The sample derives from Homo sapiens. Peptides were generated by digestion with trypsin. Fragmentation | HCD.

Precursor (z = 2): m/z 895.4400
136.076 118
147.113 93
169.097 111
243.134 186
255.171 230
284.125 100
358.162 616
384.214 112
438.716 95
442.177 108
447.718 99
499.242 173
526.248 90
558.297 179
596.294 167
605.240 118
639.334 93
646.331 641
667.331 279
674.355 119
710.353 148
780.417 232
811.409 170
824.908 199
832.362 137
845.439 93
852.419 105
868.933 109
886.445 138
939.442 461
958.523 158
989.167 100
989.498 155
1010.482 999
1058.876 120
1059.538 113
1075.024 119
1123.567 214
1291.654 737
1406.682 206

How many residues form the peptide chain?
Length: 17 residues.

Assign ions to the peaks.
m/z 147.11: y1
m/z 852.42: y8
m/z 939.44: y9
m/z 1010.48: y10
m/z 1123.57: y11
m/z 1291.65: y13
m/z 646.33: y13²⁺
m/z 1406.68: y14
m/z 824.91: y16²⁺
m/z 255.17: b2
m/z 384.21: b3
m/z 499.24: b4
m/z 596.29: b5
m/z 667.33: b6
m/z 780.42: b7
m/z 639.33: a6
m/z 886.45: precursor-H2O²⁺
m/z 169.10: int PA
m/z 243.13: int LE
m/z 284.13: int DPA
m/z 358.16: int LED

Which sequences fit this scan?
(+42.01)-VLEDPAIASDESFGAVK, 90%

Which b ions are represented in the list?
b2, b3, b4, b5, b6 and b7.